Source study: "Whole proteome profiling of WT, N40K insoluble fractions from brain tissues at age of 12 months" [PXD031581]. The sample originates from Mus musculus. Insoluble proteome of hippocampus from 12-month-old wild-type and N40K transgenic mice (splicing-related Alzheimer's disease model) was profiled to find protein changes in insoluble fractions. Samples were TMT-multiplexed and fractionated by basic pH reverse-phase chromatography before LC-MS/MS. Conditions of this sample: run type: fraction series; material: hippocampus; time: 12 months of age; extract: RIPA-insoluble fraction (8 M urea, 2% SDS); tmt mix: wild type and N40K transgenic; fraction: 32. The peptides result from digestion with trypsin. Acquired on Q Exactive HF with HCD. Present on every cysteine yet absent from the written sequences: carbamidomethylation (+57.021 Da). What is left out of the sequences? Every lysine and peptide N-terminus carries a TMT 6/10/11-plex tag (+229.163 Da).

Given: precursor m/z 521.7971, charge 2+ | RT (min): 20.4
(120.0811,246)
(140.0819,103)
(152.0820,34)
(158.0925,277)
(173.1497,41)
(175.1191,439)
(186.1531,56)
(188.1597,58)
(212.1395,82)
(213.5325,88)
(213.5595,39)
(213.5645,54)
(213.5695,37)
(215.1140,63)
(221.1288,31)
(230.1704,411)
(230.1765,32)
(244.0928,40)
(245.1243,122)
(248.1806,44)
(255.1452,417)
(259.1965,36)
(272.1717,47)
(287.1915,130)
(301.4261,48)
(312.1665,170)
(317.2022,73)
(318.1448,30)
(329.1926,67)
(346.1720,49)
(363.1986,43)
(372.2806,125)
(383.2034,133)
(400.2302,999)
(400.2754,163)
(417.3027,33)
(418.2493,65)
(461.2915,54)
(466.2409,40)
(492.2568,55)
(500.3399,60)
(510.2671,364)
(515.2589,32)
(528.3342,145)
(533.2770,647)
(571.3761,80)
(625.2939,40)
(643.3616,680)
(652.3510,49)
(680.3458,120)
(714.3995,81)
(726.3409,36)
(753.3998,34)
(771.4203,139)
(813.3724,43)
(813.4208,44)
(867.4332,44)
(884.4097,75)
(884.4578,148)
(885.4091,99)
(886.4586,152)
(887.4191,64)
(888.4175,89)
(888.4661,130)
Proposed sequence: GLQDAGPR, 99%
PTMs: only the fixed ones
Calculated mass: 1041.5770 Da
Mass error: +2.5 ppm
Bond coverage: 7 of 7
From protein: Neuronal pentraxin receptor (Nptxr, Q99J85)
Protein positions: 163-170
Precursor neutral mass: 1041.580 Da
Order not shown by the fragments: none
Marked peaks: 158.09 [y1-NH3] | 175.12 [y1] | 230.17 [tag ion] | 244.09 [int. QD] | 255.15 [y2-NH3] | 259.20 [a1] | 272.17 [y2] | 287.19 [b1] | 312.17 [y3-NH3] | 329.19 [y3] | 372.28 [a2] | 383.20 [y4-NH3] | 400.23 [y4] | 400.28 [b2] | 500.34 [a3] | 515.26 [y5] | 528.33 [b3] | 643.36 [b4] | 714.40 [b5] | 771.42 [b6]
Apparently also in the isolation window: STDFTSR (2+), giving 363.20 [y3] | 418.25 [b2] | 510.27 [y4] | 533.28 [b3] | 625.29 [y5] | 680.35 [b4] | 726.34 [y6]